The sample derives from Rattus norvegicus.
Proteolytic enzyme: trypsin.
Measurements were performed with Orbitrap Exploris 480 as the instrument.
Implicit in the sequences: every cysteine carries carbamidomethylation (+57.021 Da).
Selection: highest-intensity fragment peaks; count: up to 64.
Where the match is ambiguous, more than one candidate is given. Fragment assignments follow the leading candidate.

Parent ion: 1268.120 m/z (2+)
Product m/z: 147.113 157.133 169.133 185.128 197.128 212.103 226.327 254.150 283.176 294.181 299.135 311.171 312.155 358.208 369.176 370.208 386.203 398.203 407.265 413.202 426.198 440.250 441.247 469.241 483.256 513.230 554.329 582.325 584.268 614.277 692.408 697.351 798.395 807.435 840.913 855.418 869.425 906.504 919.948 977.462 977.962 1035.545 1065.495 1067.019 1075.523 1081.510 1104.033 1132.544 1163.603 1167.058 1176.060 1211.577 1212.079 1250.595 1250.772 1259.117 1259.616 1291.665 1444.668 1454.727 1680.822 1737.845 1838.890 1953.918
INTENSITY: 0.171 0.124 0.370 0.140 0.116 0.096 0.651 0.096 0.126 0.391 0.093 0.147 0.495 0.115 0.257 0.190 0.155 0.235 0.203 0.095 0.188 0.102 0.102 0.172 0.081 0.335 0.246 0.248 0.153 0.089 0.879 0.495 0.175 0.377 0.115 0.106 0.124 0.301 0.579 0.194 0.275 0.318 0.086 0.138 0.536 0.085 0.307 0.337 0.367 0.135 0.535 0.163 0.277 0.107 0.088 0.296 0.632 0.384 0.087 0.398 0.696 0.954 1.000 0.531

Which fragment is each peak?
ion	m/z
y1 +K	147.11
y2 +F	294.18
y3 +L	407.27
y5 +RE	692.41
y6 +D	807.44
y7 +V	906.50
y8 +E	1035.55
y9 +Q	1163.60
y10 +Q	1291.67
y11 +Y	1454.73
y13 +PE	1680.82
y13(2+)	840.91
y14 +G	1737.85
y14(2+)	869.43
y15 +T	1838.89
y15(2+)	919.95
y16 +D	1953.92
y16(2+)	977.46
y18(2+) +PV	1075.52
y19(2+) +G	1104.03
y20(2+) +G	1132.54
y21(2+) +S	1176.06
y22(2+) +A	1211.58
b2 +LA	185.13
b5 +SGG	386.20
b6 +P	483.26
b7 +V	582.33
b8 +D	697.35
b9 +T	798.40
b10 +G	855.42
b12 +PE	1081.51
y18-NH3(2+)	1067.02
y21-H2O(2+)	1167.06
b3-H2O	254.15
b4-H2O	311.17
a2	157.13
a5	358.21
a7	554.33
precursor-H2O(2+)	1259.12
precursor-NH3(2+)	1259.62
PV-CO internal	169.13
PV internal	197.13
GGP internal	212.10
SGGP internal	299.14
PVD internal	312.16
GPVD internal	369.18
PVDT internal	413.20
y16(2+)+i	977.96
y22(2+)+i	1212.08

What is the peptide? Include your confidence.
LASGGPVDTGPEYQQEVDRELFK (confident)

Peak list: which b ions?
b2, b5, b6, b7, b8, b9, b10 and b12.

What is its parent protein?
ATP synthase peripheral stalk subunit F6, mitochondrial (Atp5pf, P21571), residues 55 to 77.

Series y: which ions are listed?
y1, y2, y3, y5, y6, y7, y8, y9, y10, y11, y13, y14, y15, y16, y18, y19, y20, y21 and y22.

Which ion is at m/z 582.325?
The m/z 582.325 peak is b7, meaning the first 7 residues (LASGGPV), charge 1+.